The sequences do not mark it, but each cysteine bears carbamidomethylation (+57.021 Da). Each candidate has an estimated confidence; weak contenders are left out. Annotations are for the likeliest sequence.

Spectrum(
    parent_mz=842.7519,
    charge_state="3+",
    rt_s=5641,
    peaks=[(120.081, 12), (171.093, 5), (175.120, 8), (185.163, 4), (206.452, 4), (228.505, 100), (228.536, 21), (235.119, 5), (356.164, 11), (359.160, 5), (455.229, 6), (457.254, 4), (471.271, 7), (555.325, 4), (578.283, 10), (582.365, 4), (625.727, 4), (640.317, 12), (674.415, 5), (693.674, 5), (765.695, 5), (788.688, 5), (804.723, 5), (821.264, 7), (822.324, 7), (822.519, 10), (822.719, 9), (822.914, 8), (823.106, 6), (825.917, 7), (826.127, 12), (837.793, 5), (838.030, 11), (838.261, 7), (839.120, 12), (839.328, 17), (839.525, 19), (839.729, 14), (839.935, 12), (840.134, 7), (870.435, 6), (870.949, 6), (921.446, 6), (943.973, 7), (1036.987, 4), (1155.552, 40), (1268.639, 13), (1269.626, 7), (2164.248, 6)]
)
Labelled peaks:
175.120,y1 +R
457.254,y4 +GPQ
921.446,y8
1155.552,y10 +PH
578.283,y10^2+
1268.639,y11 +L
870.435,y15^2+
943.973,y16^2+ +F
356.164,b3 +[-17.0265]-QML
455.229,b4 +V
640.317,b6 +NA
120.081,immonium F
Leading candidate: [-17.0265]-QMLVNAFTEQILPHFSTEGPQR
Match probability: 0.90
Chemical formula: C113H172N30O34S
Cleavages seen: 9 of 21
Precursor neutral mass: 2525.234 Da
Order taken from the database: Q1-L3, N5-A6, T8-I11, P13-H14, F15-E18, G19-Q21

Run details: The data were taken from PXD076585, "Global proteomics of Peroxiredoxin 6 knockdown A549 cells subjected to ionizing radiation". The origin of the sample is Homo sapiens. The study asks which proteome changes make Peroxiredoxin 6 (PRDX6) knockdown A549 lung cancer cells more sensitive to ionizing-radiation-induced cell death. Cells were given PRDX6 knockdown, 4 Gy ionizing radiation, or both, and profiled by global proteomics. Recorded for this sample: strain: A549; material: cells. Digestion protease: trypsin. Instrument: Orbitrap Exploris 480, HCD.